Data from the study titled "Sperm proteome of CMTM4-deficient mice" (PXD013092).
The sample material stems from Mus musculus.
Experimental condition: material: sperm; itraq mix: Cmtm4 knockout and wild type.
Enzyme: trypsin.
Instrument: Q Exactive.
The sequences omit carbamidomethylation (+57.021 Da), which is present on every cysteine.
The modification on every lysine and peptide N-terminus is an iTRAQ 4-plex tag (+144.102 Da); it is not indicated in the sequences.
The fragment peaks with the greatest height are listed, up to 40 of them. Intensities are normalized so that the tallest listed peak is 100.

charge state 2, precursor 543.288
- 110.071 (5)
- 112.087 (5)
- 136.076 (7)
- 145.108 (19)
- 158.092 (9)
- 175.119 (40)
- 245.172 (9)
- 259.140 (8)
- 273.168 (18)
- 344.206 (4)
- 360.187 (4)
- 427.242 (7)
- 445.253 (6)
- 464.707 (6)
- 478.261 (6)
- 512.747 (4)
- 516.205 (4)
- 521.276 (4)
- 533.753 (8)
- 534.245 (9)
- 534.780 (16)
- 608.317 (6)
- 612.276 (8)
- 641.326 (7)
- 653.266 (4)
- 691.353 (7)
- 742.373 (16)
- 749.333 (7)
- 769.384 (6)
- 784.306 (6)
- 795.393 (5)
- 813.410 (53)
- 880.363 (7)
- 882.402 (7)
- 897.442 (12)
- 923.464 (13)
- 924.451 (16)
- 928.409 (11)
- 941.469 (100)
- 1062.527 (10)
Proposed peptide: QATYTTTR
Certainty: 99%
Not ruled out: none
Mods: only the fixed ones | Chemical formula: C43[13C]3H76N13[15N]O16 | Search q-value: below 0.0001 | From protein: Mitochondrial 2-oxoglutarate/malate carrier protein (Slc25a11, Q9CR62) | Organism: Mus musculus | Precursor neutral mass: 1084.561 Da | Order not fixed by the main ion series: none
Labelled peaks: 112.087 = R-NH3 immonium; 136.076 = Y immonium; 145.108 = tag ion; 158.092 = y1-NH3; 175.119 = y1; 245.172 = a1; 259.140 = y2-NH3; 273.168 = b1; 344.206 = b2; 360.187 = y3-NH3; 427.242 = b3-H2O; 445.253 = b3; 478.261 = y4; 534.780 = precursor-NH3(2+); 608.317 = b4; 641.326 = y5; 691.353 = b5-H2O; 742.373 = y6; 795.393 = y7-H2O; 813.410 = y7